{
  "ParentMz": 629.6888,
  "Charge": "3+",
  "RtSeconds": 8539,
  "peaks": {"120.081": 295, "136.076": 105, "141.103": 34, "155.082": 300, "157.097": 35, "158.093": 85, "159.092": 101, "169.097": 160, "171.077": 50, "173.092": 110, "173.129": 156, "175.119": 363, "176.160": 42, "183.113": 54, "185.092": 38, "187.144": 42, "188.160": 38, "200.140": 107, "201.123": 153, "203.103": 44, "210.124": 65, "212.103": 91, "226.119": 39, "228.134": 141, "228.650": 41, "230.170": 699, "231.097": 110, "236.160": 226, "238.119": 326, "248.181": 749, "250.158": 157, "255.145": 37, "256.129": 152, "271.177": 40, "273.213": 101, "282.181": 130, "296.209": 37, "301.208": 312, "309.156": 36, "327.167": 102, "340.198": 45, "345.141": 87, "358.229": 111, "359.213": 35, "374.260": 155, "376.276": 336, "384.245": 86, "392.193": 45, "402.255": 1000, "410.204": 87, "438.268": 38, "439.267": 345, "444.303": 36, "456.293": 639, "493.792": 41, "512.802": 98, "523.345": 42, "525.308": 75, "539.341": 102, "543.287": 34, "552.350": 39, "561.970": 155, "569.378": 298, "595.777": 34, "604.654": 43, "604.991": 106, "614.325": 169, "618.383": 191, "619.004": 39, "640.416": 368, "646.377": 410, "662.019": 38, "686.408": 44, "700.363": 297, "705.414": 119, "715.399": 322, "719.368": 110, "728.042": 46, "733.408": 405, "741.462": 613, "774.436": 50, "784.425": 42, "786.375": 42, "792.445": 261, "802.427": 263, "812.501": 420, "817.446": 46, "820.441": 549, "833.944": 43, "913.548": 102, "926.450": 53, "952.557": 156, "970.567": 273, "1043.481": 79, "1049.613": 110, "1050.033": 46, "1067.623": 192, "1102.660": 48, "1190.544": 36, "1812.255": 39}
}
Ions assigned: {"120.081": "imm F", "141.103": "internal PA-CO", "155.082": "internal PG", "157.097": "internal SP-CO", "158.093": "y1-NH3+", "169.097": "internal PA", "173.092": "internal TA", "175.119": "y1+", "185.092": "internal SP", "228.650": "y4++", "230.170": "whole tag", "238.119": "internal PGT-H2O", "256.129": "internal PGT", "271.177": "y2-NH3+", "273.213": "a1+", "282.181": "internal ALP", "301.208": "b1+", "327.167": "internal PGTA", "374.260": "a2+", "384.245": "b2-H2O+", "402.255": "b2+", "439.267": "y4-NH3+", "456.293": "y4+", "525.308": "y11-H2O++", "552.350": "y5-NH3+", "569.378": "y5+", "618.383": "a4+", "640.416": "y6+", "646.377": "b4+", "705.414": "a5+", "715.399": "b5-H2O+", "733.408": "b5+", "741.462": "y7+", "792.445": "a6+", "802.427": "b6-H2O+", "812.501": "y8+", "820.441": "b6+", "913.548": "y9+", "952.557": "y10-H2O+", "970.567": "y10+", "1049.613": "y11-H2O+", "1067.623": "y11+"}
Peptide matches:
1) (+229.16)-ATPFSSPGTATALPALR - 99%
Theoretical neutral mass: 1886.0465 Da; Matched intensity: 67%; Bond coverage: 13 of 16; Protein match: Mucin-5B (MUC5B, Q9HC84); Measured neutral mass: 1886.045 Da

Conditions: The sample derives from Homo sapiens. The sample: material: lung tissue; clinical group: never-smoker lung adenocarcinoma without EGFR or ALK alteration; extract: tryptic peptides, high-pH reversed-phase fraction, global proteome; fraction: 12. The digestion used trypsin. Instrument: Q Exactive, HCD.